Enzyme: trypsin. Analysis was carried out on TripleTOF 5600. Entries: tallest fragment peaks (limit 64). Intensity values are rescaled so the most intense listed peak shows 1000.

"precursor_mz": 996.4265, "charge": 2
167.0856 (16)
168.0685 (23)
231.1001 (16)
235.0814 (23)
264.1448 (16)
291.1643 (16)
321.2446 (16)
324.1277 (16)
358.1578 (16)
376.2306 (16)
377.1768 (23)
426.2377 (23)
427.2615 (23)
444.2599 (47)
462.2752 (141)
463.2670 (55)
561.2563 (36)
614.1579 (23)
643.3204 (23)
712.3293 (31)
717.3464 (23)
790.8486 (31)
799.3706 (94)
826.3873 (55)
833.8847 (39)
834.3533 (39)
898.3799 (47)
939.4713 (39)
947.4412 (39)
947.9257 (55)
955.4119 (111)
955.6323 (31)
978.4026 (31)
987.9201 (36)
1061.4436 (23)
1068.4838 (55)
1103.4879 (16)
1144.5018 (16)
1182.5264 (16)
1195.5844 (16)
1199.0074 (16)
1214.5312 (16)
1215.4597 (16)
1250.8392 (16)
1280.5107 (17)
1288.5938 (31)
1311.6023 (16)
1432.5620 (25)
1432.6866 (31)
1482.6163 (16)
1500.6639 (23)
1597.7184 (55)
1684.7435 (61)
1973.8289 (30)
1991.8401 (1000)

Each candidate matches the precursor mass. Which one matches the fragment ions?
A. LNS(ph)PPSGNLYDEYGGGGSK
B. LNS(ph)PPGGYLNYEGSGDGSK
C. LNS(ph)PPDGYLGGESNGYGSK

(C)
Per candidate, the matched b and y ions number 4 for A, 4 for B and 10 for C.

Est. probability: 99%
Annotation:
y3	291.1643
y7	712.3293
y16-17^2+	790.8486
y16^2+	799.3706
b8-98	826.3873
y17-98^2+	833.8847
y9	898.3799
b9-98	939.4713
prec-98^2+	947.4412
y10	955.4119
prec-17^2+	987.9201
y11	1068.4838
b12-98	1182.5264
y12-17	1214.5312
b12	1280.5107
y13	1288.5938
y15	1500.6639
y16	1597.7184
prec	1991.8401